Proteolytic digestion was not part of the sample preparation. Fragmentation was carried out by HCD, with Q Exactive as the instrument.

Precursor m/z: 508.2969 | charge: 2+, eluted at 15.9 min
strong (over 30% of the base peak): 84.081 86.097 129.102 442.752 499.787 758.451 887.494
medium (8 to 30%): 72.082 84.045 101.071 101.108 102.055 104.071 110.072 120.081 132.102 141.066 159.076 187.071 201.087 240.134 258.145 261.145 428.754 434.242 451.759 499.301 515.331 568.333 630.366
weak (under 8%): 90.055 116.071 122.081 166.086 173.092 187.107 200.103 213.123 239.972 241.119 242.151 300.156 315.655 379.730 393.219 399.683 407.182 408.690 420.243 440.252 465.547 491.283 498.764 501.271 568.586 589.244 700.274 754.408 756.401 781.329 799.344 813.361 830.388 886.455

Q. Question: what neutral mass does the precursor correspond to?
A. Take the m/z, subtract 1.00728, multiply what remains by 2, and you get 1014.579 Da.

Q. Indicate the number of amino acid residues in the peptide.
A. Its length is 8 residues.

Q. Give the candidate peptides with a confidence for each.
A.
1. KEKDRQVL (prob. 98%)

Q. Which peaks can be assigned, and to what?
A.
  72.082 imm. V
  84.045 imm. E-H2O
  84.081 imm. K-NH3
  86.097 imm. L/I
  101.071 imm. Q
  101.108 a(1)
  102.055 imm. E
  132.102 y(1)
  240.134 b(2)-H2O
  241.119 b(2)-NH3
  258.145 b(2)
  379.730 y(6)^2
  393.219 b(6)^2
  434.242 b(7)-NH3^2
  442.752 b(7)^2
  499.301 parent-H2O^2
  499.787 parent-NH3^2
  501.271 b(4)
  515.331 y(4)
  630.366 y(5)
  758.451 y(6)
  887.494 y(7)
Likely also present: GEIQHM[Oxidation]SQA (2+), giving y(1) 90.055, b(2) 187.071, b(3) 300.156, y(5) 589.244, b(7) 799.344, y(7) 830.388